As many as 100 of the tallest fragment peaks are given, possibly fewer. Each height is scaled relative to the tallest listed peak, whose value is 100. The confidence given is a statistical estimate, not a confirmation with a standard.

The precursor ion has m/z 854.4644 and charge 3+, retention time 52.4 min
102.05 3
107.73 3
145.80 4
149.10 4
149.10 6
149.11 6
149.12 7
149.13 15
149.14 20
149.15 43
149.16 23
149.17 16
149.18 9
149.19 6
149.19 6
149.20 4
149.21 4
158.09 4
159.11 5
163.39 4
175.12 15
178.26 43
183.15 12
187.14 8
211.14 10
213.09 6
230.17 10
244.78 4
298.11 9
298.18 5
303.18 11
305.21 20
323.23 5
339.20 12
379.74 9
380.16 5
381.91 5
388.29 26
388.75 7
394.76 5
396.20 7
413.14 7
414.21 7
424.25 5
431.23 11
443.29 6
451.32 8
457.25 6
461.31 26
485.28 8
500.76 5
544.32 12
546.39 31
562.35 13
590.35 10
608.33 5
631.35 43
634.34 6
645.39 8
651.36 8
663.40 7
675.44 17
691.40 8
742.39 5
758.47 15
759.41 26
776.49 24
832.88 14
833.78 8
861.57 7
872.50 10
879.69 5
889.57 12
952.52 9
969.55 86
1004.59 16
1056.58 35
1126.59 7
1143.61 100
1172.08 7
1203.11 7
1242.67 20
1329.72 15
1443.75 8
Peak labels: y(1) = 175.12, y(2) = 303.18, y(3) = 431.23, y(4) = 544.32, y(5) = 631.35, y(6) = 759.41, y(7) = 872.50, y(8) = 969.55, y(8) 2+ = 485.28, y(9) = 1056.58, y(10) = 1143.61, y(11) = 1242.67, y(12) = 1329.72, y(13) = 1443.75, b(2) = 546.39, b(3) = 675.44, b(4) = 776.49, b(4) 2+ = 388.75, b(5) = 889.57, b(6) = 1004.59, y(1)-NH3 = 158.09, y(3)-NH3 = 414.21, y(6)-NH3 = 742.39, y(8)-NH3 = 952.52, y(10)-NH3 = 1126.59, b(4)-H2O = 758.47, b(4)-H2O 2+ = 379.74, b(8)-NH3 2+ = 608.33, b(9)-H2O 2+ = 651.36, a(5) = 861.57, int. PL-CO = 183.15, int. PL = 211.14, int. SPL = 298.18, int. PLQ = 339.20, int. K[TMTpro]E = 562.35, int. K[TMTpro]ET-H2O = 645.39, int. K[TMTpro]ET = 663.40, imm E = 102.05, whole tag = 305.21
Candidate sequences:
#1 LK[TMTpro]ETIDNNSVSSPLQSLQQR	firm, 99%
Elemental formula: C102[13C]7H186N30[15N]2O38
Calculated mass: 2560.3781 Da
Intensity explained: 60%
Backbone bonds with an ion: 18 of 19
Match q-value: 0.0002
Species: Mus musculus

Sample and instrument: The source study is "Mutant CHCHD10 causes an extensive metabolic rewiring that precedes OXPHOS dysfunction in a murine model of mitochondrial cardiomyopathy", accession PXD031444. organism=Mus musculus. The sample: material: heart. Digest: trypsin. Fragmentation was carried out by HCD, with Orbitrap Fusion Lumos as the instrument.